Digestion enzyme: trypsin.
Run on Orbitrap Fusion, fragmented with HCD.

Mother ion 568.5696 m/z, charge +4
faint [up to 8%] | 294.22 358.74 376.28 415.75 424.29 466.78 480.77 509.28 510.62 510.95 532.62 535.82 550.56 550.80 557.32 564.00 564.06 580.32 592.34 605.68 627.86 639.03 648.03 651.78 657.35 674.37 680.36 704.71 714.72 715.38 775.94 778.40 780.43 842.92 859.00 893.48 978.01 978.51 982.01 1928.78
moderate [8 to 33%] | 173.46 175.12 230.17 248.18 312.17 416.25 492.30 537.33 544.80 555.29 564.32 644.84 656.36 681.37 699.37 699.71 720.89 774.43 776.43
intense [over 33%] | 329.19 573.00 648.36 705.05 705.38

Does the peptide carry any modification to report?
Yes. Modification list: a TMT 6/10/11-plex tag on the N-terminus, a TMT 6/10/11-plex tag on K1 and a TMT 6/10/11-plex tag on K10.

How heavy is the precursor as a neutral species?
2270.249 Da, i.e. (m/z − 1.00728) × 4.

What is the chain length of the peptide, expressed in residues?
The peptide has 15 residues.

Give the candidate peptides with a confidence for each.
(tmt)-K(tmt)EDEGAAEAK(tmt)PEPGR, 99%

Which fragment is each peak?
175.12 y1, 230.17 cleaved tag, 294.22 b1(2+), 312.17 y3-17, 329.19 y3, 358.74 b2(2+), 416.25 b3(2+), 480.77 b4(2+), 492.30 y7(2+), 509.28 b5(2+), 544.80 b6(2+), 555.29 y5, 564.06 prec-18(4+), 564.32 prec-17(4+), 573.00 b10(3+), 580.32 b7(2+), 592.34 y9(2+), 627.86 y10(2+), 644.84 b8(2+), 648.36 b12(3+), 656.36 y11(2+), 680.36 b9(2+), 699.71 b14(3+), 720.89 y12(2+), 778.40 y13(2+), 842.92 y14(2+), 859.00 b10(2+)

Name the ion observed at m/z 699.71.
That peak, m/z 699.71, is b14(3+): the first 14 residues (KEDEGAAEAKPEPG), charge 3+.

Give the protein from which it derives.
Serine/threonine-protein kinase WNK2 (WNK2, Q9Y3S1), residues 153 to 167.

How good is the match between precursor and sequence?
Calculated m/z: 568.5692; error: +0.8 ppm.

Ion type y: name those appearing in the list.
y1, y3, y5, y7, y9, y10, y11, y12, y13 and y14.